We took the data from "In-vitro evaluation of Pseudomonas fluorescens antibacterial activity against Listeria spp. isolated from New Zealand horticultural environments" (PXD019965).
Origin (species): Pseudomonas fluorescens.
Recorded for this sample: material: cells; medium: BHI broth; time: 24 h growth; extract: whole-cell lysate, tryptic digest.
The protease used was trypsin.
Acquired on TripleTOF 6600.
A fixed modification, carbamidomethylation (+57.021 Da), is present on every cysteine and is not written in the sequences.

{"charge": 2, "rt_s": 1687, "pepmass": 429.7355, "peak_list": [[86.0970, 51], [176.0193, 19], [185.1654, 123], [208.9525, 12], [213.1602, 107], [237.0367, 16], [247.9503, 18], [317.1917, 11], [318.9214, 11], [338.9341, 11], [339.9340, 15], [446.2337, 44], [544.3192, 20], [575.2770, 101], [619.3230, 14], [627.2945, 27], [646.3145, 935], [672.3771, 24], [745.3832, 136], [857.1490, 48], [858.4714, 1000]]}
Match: IVAEEAAR 99%
Calculated mass: 857.4607 Da; Protein: Small ribosomal subunit protein uS2 (rpsB, Q3KHB2); Residues: 79-86; Organism: Pseudomonas fluorescens; Measured neutral mass: 857.456 Da; Order not fixed by the main ion series: A6-R8
Marked peaks:
mz,ion
86.10,imm. L/I
185.17,a2+
213.16,b2+
317.19,y3+
446.23,y4+
575.28,y5+
646.31,y6+
745.38,y7+
858.47,parent+